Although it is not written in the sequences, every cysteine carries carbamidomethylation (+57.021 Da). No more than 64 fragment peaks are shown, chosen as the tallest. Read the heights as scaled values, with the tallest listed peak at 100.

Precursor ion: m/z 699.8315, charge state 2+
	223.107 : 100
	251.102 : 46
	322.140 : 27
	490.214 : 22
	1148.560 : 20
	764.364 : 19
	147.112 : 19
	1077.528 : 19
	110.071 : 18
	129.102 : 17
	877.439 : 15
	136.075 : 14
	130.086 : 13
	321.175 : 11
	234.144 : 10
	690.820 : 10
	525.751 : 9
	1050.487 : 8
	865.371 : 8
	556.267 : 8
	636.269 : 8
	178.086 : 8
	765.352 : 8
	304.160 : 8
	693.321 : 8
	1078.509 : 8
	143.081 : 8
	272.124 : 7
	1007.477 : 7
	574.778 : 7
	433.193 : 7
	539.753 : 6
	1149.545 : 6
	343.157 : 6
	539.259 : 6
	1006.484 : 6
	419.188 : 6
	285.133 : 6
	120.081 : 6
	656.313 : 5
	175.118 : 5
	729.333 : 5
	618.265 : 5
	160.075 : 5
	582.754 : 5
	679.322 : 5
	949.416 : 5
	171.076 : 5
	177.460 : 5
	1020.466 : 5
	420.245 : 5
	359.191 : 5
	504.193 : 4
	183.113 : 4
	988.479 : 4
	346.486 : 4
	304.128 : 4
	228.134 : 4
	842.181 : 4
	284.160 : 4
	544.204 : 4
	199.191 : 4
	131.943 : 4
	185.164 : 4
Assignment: no peptide assigned

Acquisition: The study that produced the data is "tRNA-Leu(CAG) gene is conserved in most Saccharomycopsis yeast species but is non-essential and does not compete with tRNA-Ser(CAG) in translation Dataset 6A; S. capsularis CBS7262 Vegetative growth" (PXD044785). Taxon: Saccharomycopsis capsularis. Sample details: strain: CBS7262; material: cells; time: vegetative growth, 3 days; medium: YPD agar. The enzyme used for digestion was trypsin. MS2 spectra: HCD, acquired on Q Exactive.